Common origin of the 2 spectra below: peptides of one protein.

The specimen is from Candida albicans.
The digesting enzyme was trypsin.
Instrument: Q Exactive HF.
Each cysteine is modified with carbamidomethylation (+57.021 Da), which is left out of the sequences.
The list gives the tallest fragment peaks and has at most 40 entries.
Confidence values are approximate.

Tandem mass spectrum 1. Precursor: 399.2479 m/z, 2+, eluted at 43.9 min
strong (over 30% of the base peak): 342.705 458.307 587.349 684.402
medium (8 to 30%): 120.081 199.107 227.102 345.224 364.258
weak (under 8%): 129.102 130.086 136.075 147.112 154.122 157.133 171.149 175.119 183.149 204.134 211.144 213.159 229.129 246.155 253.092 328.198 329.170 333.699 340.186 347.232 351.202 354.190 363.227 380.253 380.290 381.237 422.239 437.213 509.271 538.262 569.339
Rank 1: LPEIVAR, 99%
Fragment annotation:
y1	175.119
a2	183.149
int PE-28	199.107
b2	211.144
int IV	213.159
int PE	227.102
y2-17	229.129
y2	246.155
y3-17	328.198
y6-18^2	333.699
b3	340.186
y6^2	342.705
y3	345.224
y4	458.307
y5-18	569.339
y5	587.349
y6	684.402

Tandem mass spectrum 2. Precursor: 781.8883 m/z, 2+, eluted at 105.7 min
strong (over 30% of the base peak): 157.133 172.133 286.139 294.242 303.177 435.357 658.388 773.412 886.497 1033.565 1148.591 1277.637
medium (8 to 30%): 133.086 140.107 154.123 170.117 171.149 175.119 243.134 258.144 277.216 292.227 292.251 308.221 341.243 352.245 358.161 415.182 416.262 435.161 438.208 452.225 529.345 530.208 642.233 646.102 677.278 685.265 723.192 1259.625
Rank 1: DGLEDFLDELLQR, 99%
Fragment annotation:
y1	175.119
int LE	243.134
a3	258.144
b3	286.139
y2	303.177
int LED	358.161
b4	415.182
y3	416.262
y4	529.345
b5	530.208
y5	658.388
b6	677.278
y6	773.412
y7	886.497
y8	1033.565
y9	1148.591
y10-18	1259.625
y10	1277.637

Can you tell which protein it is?
Extent of cell elongation protein 1 (ECE1, Q07730).

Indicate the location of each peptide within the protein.
LPEIVAR (140-146), DGLEDFLDELLQR (195-207).

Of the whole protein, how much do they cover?
7% coverage, from 20 of 271 residues.